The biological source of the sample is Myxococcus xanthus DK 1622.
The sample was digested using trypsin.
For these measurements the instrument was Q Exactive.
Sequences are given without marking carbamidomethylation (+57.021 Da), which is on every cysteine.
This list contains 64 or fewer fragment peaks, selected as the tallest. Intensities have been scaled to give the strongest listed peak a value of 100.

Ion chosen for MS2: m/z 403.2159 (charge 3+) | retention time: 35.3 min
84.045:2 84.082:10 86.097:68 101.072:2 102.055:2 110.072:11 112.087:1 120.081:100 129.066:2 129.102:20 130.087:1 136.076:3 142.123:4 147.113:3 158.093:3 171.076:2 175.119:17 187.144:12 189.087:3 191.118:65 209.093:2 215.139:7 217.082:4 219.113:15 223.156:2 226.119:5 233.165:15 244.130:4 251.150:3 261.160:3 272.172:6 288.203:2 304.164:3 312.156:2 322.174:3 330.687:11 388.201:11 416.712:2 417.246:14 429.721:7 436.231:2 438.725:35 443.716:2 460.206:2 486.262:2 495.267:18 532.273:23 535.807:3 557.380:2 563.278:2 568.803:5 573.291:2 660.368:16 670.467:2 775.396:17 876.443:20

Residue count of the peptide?
Length: 10 residues.

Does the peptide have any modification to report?
No modification to report.

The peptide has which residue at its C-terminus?
Arginine (R)

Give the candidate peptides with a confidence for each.
AFITDKDLER
ID confidence: very strong, 99%
Other candidates: none

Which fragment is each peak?
  84.045 immonium E-H2O
  84.082 immonium K-NH3
  86.097 immonium L/I
  102.055 immonium E
  112.087 immonium R-NH3
  120.081 immonium F
  158.093 y1-NH3
  175.119 y1
  187.144 internal IT-CO
  189.087 internal TD-CO
  191.118 a2
  215.139 internal IT
  217.082 internal TD
  219.113 b2
  233.165 internal FI-CO
  244.130 internal DK
  261.160 internal FI
  304.164 y2
  322.174 y5-NH3²⁺
  330.687 y5²⁺
  388.201 y6²⁺
  417.246 y3
  429.721 y7-H2O²⁺
  438.725 y7²⁺
  460.206 internal TDKD
  486.262 y8-H2O²⁺
  495.267 y8²⁺
  532.273 y4
  568.803 y9²⁺
  660.368 y5
  775.396 y6
  876.443 y7

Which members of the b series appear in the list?
b2.

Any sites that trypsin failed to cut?
1 found, after K6.